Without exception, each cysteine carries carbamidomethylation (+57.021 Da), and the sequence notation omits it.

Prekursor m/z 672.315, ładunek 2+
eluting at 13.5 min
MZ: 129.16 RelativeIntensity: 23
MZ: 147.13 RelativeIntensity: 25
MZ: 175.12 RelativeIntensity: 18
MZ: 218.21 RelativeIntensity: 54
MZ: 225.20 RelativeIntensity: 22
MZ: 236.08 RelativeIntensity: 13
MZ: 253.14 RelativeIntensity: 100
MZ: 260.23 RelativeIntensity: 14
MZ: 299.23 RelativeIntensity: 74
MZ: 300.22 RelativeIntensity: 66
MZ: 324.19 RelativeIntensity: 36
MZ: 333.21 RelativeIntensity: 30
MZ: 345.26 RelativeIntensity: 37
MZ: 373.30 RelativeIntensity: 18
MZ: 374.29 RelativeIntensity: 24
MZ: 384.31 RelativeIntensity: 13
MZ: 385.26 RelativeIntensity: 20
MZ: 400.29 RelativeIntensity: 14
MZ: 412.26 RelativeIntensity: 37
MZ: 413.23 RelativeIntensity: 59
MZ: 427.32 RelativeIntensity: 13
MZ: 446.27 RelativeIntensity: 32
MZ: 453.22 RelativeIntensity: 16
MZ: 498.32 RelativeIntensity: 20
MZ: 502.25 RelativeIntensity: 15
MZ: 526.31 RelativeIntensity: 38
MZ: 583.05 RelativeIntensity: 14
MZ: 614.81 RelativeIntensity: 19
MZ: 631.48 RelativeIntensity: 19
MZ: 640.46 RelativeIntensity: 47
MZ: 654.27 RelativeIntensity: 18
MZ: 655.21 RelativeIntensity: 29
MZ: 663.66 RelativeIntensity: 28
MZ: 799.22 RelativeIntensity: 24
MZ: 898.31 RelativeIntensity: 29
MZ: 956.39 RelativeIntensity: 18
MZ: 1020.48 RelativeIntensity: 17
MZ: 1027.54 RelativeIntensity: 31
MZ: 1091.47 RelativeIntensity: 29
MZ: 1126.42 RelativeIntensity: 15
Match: DHAEM[+15.9949]QAVIDAK (prob. 99%)
Molecular formula: C55H90N16O21S; Share of listed intensity explained: 45%; Bonds covered: 9 of 11; Source protein: Ras GTPase-activating protein nGAP (RASAL2, Q9UJF2); Residues: 1067-1078; Observed mass: 1342.615 Da
Peak assignments: 147.13 is y1, 218.21 is y2, 333.21 is y3, 446.27 is y4, 1020.48 is y9, 1091.47 is y10, 614.81 is y11^2+, 253.14 is b2, 324.19 is b3, 453.22 is b4, 799.22 is b7, 400.29 is b7^2+, 898.31 is b8, 1126.42 is b10, 129.16 is y1-18, 236.08 is b2-17, 225.20 is a2, 663.66 is p-18^2+

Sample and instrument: Organisms in this study: Homo sapiens and Human coronavirus OC43. Recorded for this sample: strain: HEK293; material: cells. The proteins underwent trypsin digestion. Instrument: Orbitrap Fusion Lumos, HCD. The fragment scans are low resolution (about ±0.5 m/z).